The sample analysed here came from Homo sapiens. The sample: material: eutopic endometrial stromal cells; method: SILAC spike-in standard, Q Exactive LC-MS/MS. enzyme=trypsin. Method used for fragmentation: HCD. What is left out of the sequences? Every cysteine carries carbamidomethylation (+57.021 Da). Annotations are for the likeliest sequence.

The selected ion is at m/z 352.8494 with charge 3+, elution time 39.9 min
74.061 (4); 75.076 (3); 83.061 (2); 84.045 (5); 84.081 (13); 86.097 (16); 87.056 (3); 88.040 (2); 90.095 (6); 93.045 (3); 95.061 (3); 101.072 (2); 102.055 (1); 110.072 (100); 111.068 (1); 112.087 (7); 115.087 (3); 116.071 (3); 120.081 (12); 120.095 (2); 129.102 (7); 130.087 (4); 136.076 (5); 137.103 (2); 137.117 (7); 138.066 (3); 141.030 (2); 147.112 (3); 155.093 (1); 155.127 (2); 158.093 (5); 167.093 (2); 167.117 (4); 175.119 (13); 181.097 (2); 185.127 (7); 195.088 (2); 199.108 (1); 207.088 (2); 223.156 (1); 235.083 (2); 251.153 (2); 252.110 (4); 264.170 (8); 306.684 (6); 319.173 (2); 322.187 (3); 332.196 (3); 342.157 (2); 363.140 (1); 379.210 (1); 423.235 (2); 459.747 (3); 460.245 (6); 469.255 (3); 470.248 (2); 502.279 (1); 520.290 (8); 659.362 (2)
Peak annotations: y1 +R (175.12); y2 +F (322.19); y3 +T (423.24); y4 +P (520.29); y7++ +NQ(+0.98)R (460.25); b2 +HN (252.11); y1-NH3 (158.09); y4-H2O (502.28); y5-NH3 (659.36); b2-NH3 (235.08); b3-H2O (363.14); int PT-H2O (181.10); int PT (199.11); imm. T (74.06); imm. N (87.06); imm. H (110.07); imm. R-NH3 (112.09); imm. F (120.08)
Candidates, best first:
* HNQ(+0.98)RPTFR, 95%
Share of listed intensity explained: 54% | From protein: Filamin-A (FLNA, P21333) | Protein positions: 93-100 | Species: Homo sapiens